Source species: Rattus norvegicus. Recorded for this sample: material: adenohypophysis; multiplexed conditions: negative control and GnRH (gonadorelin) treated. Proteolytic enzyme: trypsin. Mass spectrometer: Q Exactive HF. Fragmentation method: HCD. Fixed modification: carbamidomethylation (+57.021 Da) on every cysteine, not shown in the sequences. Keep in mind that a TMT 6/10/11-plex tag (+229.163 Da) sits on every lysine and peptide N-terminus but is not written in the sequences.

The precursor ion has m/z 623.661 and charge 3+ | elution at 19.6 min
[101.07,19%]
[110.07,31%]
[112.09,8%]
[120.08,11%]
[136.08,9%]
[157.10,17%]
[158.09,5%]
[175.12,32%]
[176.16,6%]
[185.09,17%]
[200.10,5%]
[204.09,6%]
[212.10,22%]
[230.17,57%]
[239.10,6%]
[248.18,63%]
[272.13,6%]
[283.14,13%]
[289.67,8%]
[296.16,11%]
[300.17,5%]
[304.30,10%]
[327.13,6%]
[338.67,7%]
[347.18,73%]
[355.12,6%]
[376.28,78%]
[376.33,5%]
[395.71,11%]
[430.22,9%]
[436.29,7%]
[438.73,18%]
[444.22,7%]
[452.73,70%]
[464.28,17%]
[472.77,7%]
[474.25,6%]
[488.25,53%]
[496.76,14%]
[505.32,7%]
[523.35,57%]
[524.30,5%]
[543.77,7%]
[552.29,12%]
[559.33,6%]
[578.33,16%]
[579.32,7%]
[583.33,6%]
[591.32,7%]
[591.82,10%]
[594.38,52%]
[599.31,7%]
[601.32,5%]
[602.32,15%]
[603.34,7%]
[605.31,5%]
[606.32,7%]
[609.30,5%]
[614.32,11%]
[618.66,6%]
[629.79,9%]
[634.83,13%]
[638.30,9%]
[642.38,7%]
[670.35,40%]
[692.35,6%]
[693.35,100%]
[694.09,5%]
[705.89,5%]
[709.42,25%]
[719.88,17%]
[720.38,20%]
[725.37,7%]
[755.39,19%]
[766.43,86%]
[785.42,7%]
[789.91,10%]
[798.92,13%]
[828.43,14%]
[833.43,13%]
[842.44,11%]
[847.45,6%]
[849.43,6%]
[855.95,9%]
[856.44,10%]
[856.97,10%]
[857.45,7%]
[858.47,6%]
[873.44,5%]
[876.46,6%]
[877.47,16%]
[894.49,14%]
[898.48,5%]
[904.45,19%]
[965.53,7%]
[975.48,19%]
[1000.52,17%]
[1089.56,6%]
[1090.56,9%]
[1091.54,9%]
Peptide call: PHNDPNAQGDAFK
Match confidence: firm
Calculated mass: 1867.9583 Da
Matched intensity: 57%
Backbone bonds with an ion: 11 of 12
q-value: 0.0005
Observed mass: 1867.961 Da
Cleavage: one end was not made by the enzyme
Residues whose order the peaks leave open: P1-H2
Annotated peaks: 376.28 [y1], 523.35 [y2], 594.38 [y3], 709.42 [y4], 766.43 [y5], 894.49 [y6], 965.53 [y7], 464.28 [b2], 578.33 [b3], 289.67 [b3++], 693.35 [b4], 347.18 [b4++], 395.71 [b5++], 904.45 [b6], 452.73 [b6++], 975.48 [b7], 488.25 [b7++], 638.30 [b10++], 877.47 [y6-NH3], 338.67 [b4-NH3++], 444.22 [b6-NH3++], 543.77 [b8-NH3++], 629.79 [b10-NH3++], 436.29 [a2], 200.10 [int AQ], 212.10 [int PN], 283.14 [int PNA], 327.13 [int NDP], 101.07 [immonium Q], 110.07 [immonium H], 120.08 [immonium F], 230.17 [cleaved tag]